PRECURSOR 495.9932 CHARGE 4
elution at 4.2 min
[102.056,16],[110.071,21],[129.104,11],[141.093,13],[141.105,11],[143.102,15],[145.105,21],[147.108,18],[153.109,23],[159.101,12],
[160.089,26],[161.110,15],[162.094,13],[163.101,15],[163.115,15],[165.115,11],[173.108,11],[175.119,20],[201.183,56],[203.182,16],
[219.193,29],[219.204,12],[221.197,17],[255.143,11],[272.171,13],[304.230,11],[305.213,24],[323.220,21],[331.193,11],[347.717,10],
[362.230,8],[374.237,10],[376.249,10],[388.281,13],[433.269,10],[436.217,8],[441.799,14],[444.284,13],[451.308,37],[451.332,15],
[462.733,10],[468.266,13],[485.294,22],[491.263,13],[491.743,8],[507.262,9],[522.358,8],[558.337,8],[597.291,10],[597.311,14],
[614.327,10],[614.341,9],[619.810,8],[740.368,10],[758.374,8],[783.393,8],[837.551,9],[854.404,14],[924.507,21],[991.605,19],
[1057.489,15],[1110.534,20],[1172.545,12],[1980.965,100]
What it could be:
1) (+304.21)-RGGFSN(+0.98)GEAGEEGRPR, high, 95%
PTMs: an iTRAQ 8-plex tag on the N-terminus and deamidation on N6
Calculated mass: 1979.9716 Da
Precursor mass error: -14.1 ppm
Explained intensity: 24%
Bond coverage: 9 of 15
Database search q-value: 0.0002
Order not shown by the fragments: R1-S5, A9-G10, G13-R14
Interpreted peaks:
* 102.056 = Imm-E
* 175.119 = y1
* 255.143 = y2-NH3
* 272.171 = y2
* 305.213 = whole tag
* 436.217 = y8 2+
* 468.266 = y4-NH3
* 485.294 = y4
* 491.263 = b7 2+
* 491.743 = p-NH3 4+
* 558.337 = b3-NH3
* 597.311 = y5-NH3
* 614.341 = y5
* 619.810 = b10 2+
* 854.404 = y8-NH3
* 1057.489 = y10
* 1110.534 = b8
* 1172.545 = y11

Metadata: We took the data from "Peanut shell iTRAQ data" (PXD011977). The analysed material came from Arachis hypogaea. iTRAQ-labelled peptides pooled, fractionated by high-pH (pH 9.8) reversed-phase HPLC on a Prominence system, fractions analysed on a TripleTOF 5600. Enzyme: trypsin. Mass spectrometer used: TripleTOF 5600.